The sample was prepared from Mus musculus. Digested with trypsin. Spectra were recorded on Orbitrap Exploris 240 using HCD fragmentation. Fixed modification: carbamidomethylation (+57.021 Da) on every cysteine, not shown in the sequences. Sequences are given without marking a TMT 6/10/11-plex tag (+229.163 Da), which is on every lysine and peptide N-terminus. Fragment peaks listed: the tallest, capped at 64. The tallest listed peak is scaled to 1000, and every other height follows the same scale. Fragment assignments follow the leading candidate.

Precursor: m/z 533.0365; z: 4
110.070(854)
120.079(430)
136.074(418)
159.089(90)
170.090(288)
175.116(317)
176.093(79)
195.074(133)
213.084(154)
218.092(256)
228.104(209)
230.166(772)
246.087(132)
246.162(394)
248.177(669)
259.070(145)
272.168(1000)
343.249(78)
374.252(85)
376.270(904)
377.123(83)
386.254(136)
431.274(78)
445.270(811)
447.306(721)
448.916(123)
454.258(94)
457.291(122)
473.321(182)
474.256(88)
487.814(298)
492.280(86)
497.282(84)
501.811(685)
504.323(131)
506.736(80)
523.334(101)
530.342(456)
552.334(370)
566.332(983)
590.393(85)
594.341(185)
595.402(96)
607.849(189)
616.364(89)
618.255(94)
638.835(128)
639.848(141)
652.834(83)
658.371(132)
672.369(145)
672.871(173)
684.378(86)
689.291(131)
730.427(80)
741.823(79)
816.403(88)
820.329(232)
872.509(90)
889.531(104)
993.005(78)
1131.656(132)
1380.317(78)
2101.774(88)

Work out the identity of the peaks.
376.270 is y1; 447.306 is y2; 594.341 is y3; 889.531 is b5; 445.270 is b5++; 501.811 is b6++; 1131.656 is b7; 566.332 is b7++; 639.848 is b8++; 530.342 is y3-CH4SO; 595.402 is b3-NH3; 872.509 is b5-NH3; 136.074 is Y immonium; 230.166 is cleaved tag

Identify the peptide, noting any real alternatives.
RLLYNLEM(ox)EQM(ox)AK
Assignment confidence: 99%

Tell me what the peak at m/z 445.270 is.
You are looking at b5++ at m/z 445.270, which corresponds to the first 5 residues (RLLYN), charge 2+.

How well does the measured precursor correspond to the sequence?
m/z calculated: 533.0429. Resulting error: -12.1 ppm.

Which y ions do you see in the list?
y1, y2 and y3.